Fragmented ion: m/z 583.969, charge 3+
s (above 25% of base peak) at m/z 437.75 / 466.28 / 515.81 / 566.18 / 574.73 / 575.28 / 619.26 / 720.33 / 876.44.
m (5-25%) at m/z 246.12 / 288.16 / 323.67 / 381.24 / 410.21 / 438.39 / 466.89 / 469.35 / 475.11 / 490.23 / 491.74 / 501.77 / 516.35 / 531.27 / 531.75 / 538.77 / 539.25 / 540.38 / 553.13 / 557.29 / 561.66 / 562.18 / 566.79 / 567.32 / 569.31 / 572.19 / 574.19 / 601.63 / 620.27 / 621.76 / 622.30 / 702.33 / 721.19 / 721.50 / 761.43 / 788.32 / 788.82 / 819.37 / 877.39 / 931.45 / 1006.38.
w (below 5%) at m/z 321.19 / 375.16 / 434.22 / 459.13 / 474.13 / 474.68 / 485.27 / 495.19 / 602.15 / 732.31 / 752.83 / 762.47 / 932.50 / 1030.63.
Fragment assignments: 246.12: y2 +AR; 375.16: y3 +E; 490.23: y4 +D; 619.26: y5 +E; 720.33: y6 +T; 819.37: y7 +V; 410.21: y7(2+); 876.44: y8 +G; 495.19: y9(2+) +L; 575.28: b3 +[TMTpro]-QAA; 761.43: b5 +AD; 381.24: b5(2+); 437.75: b6(2+) +L; 931.45: b7 +G; 466.28: b7(2+); 1030.63: b8 +V; 515.81: b8(2+); 566.18: b9(2+) +T; 752.83: b12(2+) +EDE; 788.32: b13(2+) +A; 702.33: y6-18; 621.76: b10-18(2+); 557.29: b9-18(2+) or b3-18; 620.27: y5 M+1; 721.19: y6 M+1; 762.47: b5 M+1; 877.39: y8 M+1; 932.50: b7 M+1
Likeliest peptide: [TMTpro]-QAAADLGVTEDEAR (firm, 99%)
Molecular formula: C66[13C]7H121N19[15N]2O28; Calculated monoisotopic mass: 1748.8865 Da; Matched intensity: 70%; Protein's organism: Streptomyces formicae; Precursor neutral mass: 1748.885 Da

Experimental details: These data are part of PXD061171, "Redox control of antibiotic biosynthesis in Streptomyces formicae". This one is from Streptomyces formicae. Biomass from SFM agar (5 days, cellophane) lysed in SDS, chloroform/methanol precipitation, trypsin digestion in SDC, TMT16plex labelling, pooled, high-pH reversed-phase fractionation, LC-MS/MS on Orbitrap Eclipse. Sample details: material: whole-cell biomass; medium: SFM agar; time: 5 days growth. Digestion enzyme: trypsin. Measured on Orbitrap Eclipse (CID). Fragments were measured at unit resolution, so match them within 0.5 m/z.